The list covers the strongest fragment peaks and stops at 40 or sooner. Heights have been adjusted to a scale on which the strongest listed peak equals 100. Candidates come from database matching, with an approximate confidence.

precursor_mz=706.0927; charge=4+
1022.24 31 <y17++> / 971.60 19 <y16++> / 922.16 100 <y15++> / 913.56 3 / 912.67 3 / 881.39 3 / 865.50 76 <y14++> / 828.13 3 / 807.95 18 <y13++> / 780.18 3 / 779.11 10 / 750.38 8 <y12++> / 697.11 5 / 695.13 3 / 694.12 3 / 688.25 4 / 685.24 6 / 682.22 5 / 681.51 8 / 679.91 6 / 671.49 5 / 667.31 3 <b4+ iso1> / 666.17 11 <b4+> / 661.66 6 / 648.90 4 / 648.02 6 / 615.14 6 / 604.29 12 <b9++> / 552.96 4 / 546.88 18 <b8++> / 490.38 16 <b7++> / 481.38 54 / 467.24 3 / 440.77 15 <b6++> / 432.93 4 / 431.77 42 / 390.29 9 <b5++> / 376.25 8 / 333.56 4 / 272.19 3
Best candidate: (tmt)-HGELITVLDDSDANWWQGENHR
Conf.: highly likely, 90%
Not ruled out: none
Mods: a TMT 6/10/11-plex tag on the N-terminus | Chemical formula: C120[13C]4H182N35[15N]O40 | Theoretical neutral mass: 2820.3419 Da | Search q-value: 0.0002 | Protein: Signal transducing adapter molecule 2 (Stam2, O88811) | Residues: 225-246 | Species: Mus musculus | Precursor neutral mass: 2820.342 Da | Residues the ladder does not order: H1-L4, S11-R22

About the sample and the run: Taxonomy: Mus musculus. Proteins were cut into peptides with trypsin. Peptide fragmentation: CID. Expect fragment mass errors of up to 0.5 m/z.